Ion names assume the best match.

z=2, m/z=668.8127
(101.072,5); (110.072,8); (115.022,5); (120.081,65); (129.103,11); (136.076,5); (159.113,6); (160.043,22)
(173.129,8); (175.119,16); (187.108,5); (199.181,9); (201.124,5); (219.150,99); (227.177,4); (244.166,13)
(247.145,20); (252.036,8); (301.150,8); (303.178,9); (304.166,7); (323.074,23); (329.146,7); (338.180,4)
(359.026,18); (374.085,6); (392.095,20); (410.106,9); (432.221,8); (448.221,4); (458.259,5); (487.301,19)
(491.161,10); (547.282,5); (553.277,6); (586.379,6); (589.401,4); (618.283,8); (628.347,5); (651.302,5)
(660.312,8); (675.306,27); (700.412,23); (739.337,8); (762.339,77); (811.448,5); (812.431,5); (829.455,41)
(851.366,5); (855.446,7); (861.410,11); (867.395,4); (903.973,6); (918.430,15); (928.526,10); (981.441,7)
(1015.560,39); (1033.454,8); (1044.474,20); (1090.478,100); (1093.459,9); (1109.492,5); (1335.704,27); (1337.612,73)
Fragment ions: 1090.478 y12, 219.150 a2, 762.339 y8, 120.081 imm(F), 675.306 y7, 247.145 b2, 175.119 y1, 918.430 y10, 861.410 y9, 303.178 y3, 1033.454 y11, 618.283 y6, 432.221 y4, 301.150 internal-GVSG, 304.166 b3, 329.146 internal-VGS[+27.9949]G, 159.113 internal-VS-CO, 187.108 internal-VS
Best candidate: FVGS[+27.9949]GVSGGEEGAR (prob. 90%)
Mods: formylation on S4
Formula: C55H85N17O22
Monoisotopic mass: 1335.6055 Da
Explained intensity: 47%
Bond coverage: 10 of 13
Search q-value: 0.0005
From protein: 6-phosphogluconate dehydrogenase, decarboxylating (SMACR_02832, A0A8S9A005)
Position in protein: 125-138
Protein's organism: Sordaria macrospora
Precursor neutral mass: 1335.611 Da
Stretches of unproven order: F1-V2, G9-E10, G12-A13

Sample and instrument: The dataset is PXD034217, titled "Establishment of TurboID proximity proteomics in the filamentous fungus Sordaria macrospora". Species of origin: Sordaria macrospora. Sample conditions: material: mycelium; medium: Sordaria Westergaard's medium with 50 nM biotin and 40 mg/L arginine; time: 4 days growth; treatment: biotin boost 10 µM, 30 min; extract: biotin affinity purification (Strep-Tactin). Proteolysis was carried out with trypsin. Instrument | Q Exactive HF. These are deconvoluted peaks, so an ion of higher charge, the precursor included, can appear at its 1+ m/z.